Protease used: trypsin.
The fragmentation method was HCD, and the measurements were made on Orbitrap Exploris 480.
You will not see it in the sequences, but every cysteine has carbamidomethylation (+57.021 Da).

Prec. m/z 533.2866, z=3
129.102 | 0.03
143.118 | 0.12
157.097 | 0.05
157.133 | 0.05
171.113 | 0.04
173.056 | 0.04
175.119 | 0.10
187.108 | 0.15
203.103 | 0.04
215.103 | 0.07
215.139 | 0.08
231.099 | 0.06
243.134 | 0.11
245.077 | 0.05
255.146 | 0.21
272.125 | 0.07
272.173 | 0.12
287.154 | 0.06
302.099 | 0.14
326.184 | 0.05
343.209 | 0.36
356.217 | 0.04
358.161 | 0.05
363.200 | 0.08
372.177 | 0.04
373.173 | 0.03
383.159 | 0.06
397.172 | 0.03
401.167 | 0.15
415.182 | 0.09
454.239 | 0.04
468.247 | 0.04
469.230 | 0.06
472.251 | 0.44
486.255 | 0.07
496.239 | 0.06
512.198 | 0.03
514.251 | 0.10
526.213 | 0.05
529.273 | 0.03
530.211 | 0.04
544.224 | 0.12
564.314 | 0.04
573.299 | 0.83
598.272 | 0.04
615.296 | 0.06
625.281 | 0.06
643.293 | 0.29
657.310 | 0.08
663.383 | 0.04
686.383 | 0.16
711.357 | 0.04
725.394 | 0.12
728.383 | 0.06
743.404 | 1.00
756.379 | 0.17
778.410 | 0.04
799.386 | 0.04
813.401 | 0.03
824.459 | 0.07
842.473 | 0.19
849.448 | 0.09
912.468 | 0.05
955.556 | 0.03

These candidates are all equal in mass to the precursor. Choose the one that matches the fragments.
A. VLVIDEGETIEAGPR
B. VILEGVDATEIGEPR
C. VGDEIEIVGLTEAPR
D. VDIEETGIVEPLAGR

C, that is, VGDEIEIVGLTEAPR. b and y ions matched to peaks: 4 for A, 2 for B, 17 for C and 2 for D.

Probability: 0.99
Assignments:
129.102  a2
143.118  internal-GL-CO
157.097  b2
171.113  internal-GL
173.056  internal-GD
175.119  y1
203.103  internal-TE-CO
215.139  internal-LT
231.099  internal-TE
243.134  internal-EI
245.077  internal-DE
255.146  y2-NH3
272.125  b3
272.173  y2
287.154  y5²⁺
302.099  internal-GDE
326.184  y3-NH3
343.209  y3
356.217  internal-IEI
358.161  internal-DEI
363.200  y7-H2O²⁺
372.177  internal-EIE
373.173  a4
383.159  b4-H2O
401.167  b4
415.182  internal-GDEI
454.239  y4-H2O
472.251  y4
486.255  a5
496.239  b5-H2O
514.251  b5
573.299  y5
615.296  a6
625.281  b6-H2O
643.293  b6
686.383  y6
725.394  y7-H2O
728.383  a7
743.404  y7
756.379  b7
824.459  y8-H2O
842.473  y8
912.468  b9
955.556  y9
Likely interfering peptide: DVADVFEIR (2+), giving b2 215.103, y4 564.314, y5 663.383, y6 778.410, y7 849.448